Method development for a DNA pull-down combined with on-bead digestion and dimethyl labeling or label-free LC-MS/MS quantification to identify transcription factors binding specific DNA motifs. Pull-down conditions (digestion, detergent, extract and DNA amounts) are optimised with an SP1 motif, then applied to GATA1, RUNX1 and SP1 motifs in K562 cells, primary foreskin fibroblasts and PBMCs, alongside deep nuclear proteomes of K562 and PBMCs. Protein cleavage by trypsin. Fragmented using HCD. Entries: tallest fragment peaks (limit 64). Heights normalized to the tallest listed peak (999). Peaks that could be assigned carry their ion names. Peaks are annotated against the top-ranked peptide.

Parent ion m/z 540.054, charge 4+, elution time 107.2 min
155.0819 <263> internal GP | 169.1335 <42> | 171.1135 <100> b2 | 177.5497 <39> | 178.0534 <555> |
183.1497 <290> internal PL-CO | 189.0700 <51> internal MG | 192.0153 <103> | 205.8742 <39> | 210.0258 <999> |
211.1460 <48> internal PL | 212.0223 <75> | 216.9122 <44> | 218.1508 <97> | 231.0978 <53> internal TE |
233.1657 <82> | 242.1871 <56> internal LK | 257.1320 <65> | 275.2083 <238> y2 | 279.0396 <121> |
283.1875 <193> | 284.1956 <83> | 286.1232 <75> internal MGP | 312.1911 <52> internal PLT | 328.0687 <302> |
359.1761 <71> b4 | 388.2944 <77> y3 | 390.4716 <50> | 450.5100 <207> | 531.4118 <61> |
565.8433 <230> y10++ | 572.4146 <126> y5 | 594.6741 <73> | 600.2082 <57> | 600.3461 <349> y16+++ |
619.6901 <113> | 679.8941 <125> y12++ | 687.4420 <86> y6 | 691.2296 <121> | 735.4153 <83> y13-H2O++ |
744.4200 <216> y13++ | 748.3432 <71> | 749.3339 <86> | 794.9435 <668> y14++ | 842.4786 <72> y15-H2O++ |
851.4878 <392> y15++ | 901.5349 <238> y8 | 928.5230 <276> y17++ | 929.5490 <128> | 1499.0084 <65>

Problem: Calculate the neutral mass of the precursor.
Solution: That works out to 2156.187 Da: (m/z − 1.00728) × 4.

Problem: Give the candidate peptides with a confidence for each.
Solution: GLMGPLTELDTKDVDALLKK (confident)

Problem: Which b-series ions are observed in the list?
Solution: b2 and b4.